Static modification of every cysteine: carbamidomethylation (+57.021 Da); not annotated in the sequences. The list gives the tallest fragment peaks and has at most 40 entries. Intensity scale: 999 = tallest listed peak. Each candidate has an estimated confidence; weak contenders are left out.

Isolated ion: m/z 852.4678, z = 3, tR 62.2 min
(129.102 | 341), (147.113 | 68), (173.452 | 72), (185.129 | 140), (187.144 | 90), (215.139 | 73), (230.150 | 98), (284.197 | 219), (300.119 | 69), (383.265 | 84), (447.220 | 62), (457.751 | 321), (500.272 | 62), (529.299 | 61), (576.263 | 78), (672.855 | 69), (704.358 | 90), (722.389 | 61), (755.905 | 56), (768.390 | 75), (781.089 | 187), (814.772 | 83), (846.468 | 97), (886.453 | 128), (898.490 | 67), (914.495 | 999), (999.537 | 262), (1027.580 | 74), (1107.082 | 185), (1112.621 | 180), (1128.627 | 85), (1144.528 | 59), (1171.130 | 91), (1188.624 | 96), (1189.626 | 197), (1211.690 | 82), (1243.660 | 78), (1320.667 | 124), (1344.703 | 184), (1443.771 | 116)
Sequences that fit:
  ITKGELDELIVTDTIPLKEANDK, 99%
PTMs: none
Molecular formula: C112H191N27O40
Mass error: +2.9 ppm
Share of listed intensity explained: 78%
Backbone bonds with an ion: 16 of 22
Protein's organism: Sulfurospirillum multivorans
Neutral mass: 2554.382 Da
Residues whose order the peaks leave open: G4-E5, L6-E8, P16-L17, A20-D22
Peak annotations: 129.10 = y1-H2O | 147.11 = y1 | 187.14 = a2 | 215.14 = b2 | 230.15 = int. TK | 447.22 = y4 | 457.75 = y8(2+) | 500.27 = b9(2+) | 529.30 = b5 | 576.26 = y5 | 672.86 = y12(2+) | 704.36 = y6 | 722.39 = y13(2+) | 755.91 = b14-H2O(2+) | 781.09 = y21(3+) | 814.77 = y22(3+) | 846.47 = prec-H2O(3+) | 886.45 = b8 | 914.50 = y8 | 999.54 = b9 | 1027.58 = y9 | 1107.08 = y20(2+) | 1112.62 = b10 | 1128.63 = y10 | 1171.13 = y21(2+) | 1211.69 = b11 | 1243.66 = y11 | 1344.70 = y12 | 1443.77 = y13

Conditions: The study's record names Sulfurospirillum multivorans and Sulfurospirillum cavolei NBRC 109482. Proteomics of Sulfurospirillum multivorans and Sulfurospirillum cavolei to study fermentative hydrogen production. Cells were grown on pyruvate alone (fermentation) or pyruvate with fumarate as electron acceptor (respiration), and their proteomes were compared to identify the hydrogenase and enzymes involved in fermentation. Sample conditions: material: cells; extract: crude extract, short SDS gel cleanup. Digestion of the proteins employed trypsin. Run on Orbitrap Fusion, fragmented with HCD.